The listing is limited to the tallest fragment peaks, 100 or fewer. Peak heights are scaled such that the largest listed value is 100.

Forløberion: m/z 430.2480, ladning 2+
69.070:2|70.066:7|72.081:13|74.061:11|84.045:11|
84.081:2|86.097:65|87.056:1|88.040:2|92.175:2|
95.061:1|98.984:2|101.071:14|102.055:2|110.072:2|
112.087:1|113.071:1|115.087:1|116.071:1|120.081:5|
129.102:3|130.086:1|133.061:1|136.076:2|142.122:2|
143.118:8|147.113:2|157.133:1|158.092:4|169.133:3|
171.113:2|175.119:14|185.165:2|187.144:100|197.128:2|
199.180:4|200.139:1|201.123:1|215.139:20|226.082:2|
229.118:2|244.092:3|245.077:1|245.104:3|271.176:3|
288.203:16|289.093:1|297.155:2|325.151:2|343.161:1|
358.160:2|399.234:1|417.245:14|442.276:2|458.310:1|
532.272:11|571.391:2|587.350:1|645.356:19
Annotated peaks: a1 74.061; imm E-H2O 84.045; imm L/I 86.097; imm D 88.040; imm E 102.055; imm R-NH3 112.087; y1-NH3 158.092; y1 175.119; a2 187.144; b2-H2O 197.128; internal-ID-CO 201.123; b2 215.139; internal-ID 229.118; internal-DE 245.077; y2-NH3 271.176; y2 288.203; internal-IDE 358.160; y3-H2O 399.234; y3 417.245; y4 532.272; y5 645.356
ID: TIIDELR
Posterior probability: 50%
Runners-up: TLIDELR (50%)
These differ only by I and L, which have the same mass.
Observed mass: 858.481 Da

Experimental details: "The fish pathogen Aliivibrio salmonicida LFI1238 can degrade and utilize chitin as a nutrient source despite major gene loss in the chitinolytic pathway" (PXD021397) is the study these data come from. The sample derives from Aliivibrio salmonicida LFI1238. The sample: strain: LFI1238; medium: minimal medium with 1% beta-chitin as sole carbon source; time: mid-exponential phase. The proteins were cleaved with trypsin. For these measurements the instrument was Q Exactive and fragmentation was done by HCD.